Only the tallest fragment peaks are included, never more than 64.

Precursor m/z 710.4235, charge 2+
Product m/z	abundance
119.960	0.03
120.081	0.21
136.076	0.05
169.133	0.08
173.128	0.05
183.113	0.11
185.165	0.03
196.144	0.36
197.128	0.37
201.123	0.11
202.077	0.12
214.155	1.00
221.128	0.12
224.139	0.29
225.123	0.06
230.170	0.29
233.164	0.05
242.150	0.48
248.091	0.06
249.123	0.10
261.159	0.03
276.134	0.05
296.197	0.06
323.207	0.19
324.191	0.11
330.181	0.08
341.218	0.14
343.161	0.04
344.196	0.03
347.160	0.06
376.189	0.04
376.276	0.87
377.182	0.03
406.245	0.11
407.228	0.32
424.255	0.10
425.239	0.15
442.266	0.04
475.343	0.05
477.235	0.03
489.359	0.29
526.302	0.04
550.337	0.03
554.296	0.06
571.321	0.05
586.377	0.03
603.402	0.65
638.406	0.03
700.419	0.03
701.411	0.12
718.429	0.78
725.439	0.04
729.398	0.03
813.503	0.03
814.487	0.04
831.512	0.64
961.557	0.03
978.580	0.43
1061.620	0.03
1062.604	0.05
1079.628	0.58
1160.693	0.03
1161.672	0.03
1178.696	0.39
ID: QIVTFLDNIK[+229.1629]
Confidence: 0.99
Modifications: a TMT 6/10/11-plex tag on K10; Formula: C63[13C]4H111N14[15N]O18; Explained intensity: 80%; Backbone bonds with an ion: 8 of 9; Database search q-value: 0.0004; Order taken from the database: Q1-I2
Matched peaks: 120.081 -> F immonium, 173.128 -> internal VT-CO, 183.113 -> internal VT-H2O, 201.123 -> internal VT, 214.155 -> a2, 221.128 -> internal TF-CO, 224.139 -> b2-H2O, 225.123 -> b2-NH3, 230.170 -> whole tag, 233.164 -> internal FL-CO, 242.150 -> b2, 249.123 -> internal TF, 261.159 -> internal FL, 323.207 -> b3-H2O, 324.191 -> b3-NH3, 341.218 -> b3, 343.161 -> internal LDN, 376.189 -> internal FLD, 376.276 -> y1, 424.255 -> b4-H2O, 425.239 -> b4-NH3, 442.266 -> b4, 477.235 -> internal TFLD, 489.359 -> y2, 571.321 -> b5-H2O, 586.377 -> y3-NH3, 603.402 -> y3, 700.419 -> y4-H2O, 718.429 -> y4, 813.503 -> y5-H2O, 814.487 -> y5-NH3, 831.512 -> y5, 961.557 -> y6-NH3, 978.580 -> y6, 1061.620 -> y7-H2O, 1062.604 -> y7-NH3, 1079.628 -> y7, 1160.693 -> y8-H2O, 1161.672 -> y8-NH3, 1178.696 -> y8

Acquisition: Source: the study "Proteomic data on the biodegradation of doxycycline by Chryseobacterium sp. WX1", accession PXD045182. The biological source of the sample is Chryseobacterium sp. P567. For digestion, trypsin was used. Fragment spectra were generated by HCD and measured on Orbitrap Exploris 480.